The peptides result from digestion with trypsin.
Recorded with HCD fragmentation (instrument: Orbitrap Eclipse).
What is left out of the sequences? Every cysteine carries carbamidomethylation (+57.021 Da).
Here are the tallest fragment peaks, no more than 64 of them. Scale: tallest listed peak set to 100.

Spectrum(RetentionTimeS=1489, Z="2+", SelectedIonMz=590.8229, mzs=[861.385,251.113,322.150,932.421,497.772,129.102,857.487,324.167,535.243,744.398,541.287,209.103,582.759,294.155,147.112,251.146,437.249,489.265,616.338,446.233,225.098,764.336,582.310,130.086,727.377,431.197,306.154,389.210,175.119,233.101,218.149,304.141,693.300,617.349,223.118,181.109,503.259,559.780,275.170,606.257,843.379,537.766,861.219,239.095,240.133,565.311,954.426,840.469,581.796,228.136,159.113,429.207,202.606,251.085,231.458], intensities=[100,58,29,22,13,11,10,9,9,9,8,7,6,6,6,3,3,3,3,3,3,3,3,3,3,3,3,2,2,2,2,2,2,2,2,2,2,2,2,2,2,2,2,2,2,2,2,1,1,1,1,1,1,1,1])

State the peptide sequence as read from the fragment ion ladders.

The neutral mass is 1179.631 Da for the 2+ precursor at m/z 590.8229.

y ions: C-terminus first, starting mass water plus a proton (19.018):
y1 147.112: +128.094 = K
y2 218.149: +71.037 = A
y3 275.170: +57.021 = G
y4 389.210: +114.040 = N
y5 503.259: +114.049 = N
y6 616.338: +113.079 = L/I
y7 744.398: +128.060 = Q
y8 857.487: +113.089 = L/I
From the final y ion to the full peptide (MH+): 323.15 = a gap consistent with H + W

The b series is read from the N-terminus and starts from a proton (1.007):
b(n) 324.167: +323.160 = a gap of unknown composition
b(n) 437.249: +113.082 = L/I
b(n) 565.311: +128.062 = Q

These steps get as far as <gap 323.160>LQLNNGAK, leaving the gaps open. L is written for L/I.

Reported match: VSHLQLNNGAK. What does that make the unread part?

VSH weighs 323.159, for the gap of 323.160.
Its calculated mass is 1179.636 Da, and the precursor gives 1179.631.

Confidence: near certain
Identified fragments:
y1-H2O 129.102
y1-NH3 130.086
y1 147.112
a2 159.113
y2 218.149
y3 275.170
b3-H2O 306.154
b3 324.167
y4 389.210
b4 437.249
y9-NH3^2 489.265
y9^2 497.772
y5 503.259
y10^2 541.287
b5 565.311
prec-NH3^2 582.310
y6 616.338
y7-NH3 727.377
y7 744.398
y8 857.487